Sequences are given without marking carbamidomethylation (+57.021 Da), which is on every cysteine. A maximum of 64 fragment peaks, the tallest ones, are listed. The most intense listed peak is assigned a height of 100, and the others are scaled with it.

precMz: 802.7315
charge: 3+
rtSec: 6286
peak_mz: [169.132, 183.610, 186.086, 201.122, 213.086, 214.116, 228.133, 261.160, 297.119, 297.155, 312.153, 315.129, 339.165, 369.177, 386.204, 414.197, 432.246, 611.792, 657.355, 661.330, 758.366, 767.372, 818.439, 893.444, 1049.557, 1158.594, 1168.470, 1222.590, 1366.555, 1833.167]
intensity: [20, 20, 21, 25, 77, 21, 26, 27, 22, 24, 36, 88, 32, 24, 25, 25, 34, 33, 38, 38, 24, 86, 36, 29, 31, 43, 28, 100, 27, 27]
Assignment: GGAEVQIFAPDVPQ(+0.98)M(+15.99)HVIDHTK (0.30) or another sequence or form (0.70)
Annotated peaks:
b3: 186.086
internal PD: 213.086
internal VQ: 228.133
internal IF: 261.160
b4-H2O: 297.119
internal PDV: 312.153
b4: 315.129
a5: 386.204
b5: 414.197
y10 2+: 611.792
y11 2+: 661.330
y13-H2O 2+: 758.366
y13 2+: 767.372
y10-CH4SO: 1158.594
y10: 1222.590

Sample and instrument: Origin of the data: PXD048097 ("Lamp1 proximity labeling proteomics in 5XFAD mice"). Sample organism: Mus musculus. Protease used: trypsin. Peptides were fragmented with HCD and the spectra were recorded on Q Exactive.